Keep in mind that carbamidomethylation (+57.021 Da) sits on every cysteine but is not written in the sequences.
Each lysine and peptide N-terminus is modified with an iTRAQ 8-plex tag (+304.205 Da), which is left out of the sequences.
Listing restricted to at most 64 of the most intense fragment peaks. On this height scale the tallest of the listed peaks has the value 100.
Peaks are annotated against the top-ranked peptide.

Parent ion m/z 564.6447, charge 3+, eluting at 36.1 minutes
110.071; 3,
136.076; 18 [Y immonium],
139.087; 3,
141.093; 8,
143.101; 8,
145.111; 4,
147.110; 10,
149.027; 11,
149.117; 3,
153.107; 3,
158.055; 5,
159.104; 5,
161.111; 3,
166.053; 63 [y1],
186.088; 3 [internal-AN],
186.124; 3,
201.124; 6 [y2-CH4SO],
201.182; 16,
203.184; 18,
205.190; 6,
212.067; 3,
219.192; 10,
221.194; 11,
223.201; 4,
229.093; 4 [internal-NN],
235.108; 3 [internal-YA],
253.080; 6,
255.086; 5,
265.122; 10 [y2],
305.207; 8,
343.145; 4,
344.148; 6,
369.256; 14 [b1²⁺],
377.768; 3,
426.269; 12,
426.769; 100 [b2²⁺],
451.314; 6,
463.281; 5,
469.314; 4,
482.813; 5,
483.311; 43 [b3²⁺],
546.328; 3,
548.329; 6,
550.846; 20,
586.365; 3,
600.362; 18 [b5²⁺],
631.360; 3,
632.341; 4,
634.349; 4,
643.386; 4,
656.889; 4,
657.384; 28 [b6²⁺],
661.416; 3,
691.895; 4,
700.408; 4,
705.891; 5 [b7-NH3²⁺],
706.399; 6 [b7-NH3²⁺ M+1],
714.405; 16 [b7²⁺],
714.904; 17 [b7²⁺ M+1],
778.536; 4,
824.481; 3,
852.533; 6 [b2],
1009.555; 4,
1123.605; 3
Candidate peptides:
  KDLYANNVM(ox): 0.99
Mods: oxidation on M9
Chemical formula: C60[13C]14H122N18[15N]2O22S
Calculated monoisotopic mass: 1690.9174 Da
Error: -3.0 ppm
Share of listed intensity explained: 57%
Bonds covered: 7 of 8
Observed mass: 1690.912 Da
Residues the ladder does not order: Y4-A5

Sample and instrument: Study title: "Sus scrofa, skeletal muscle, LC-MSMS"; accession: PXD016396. The sample was prepared from Sus scrofa domesticus. Experimental condition: run type: fraction series; strain: Duroc x Landrace x Large White crossbred; material: longissimus dorsi skeletal muscle; multiplexed diets: control (1.31% lysine), lysine deficiency (0.83% lysine), lysine rescue, pooled reference; fraction: 12. Proteolysis was carried out with trypsin. Peptides were fragmented with HCD and the spectra were recorded on Orbitrap Fusion.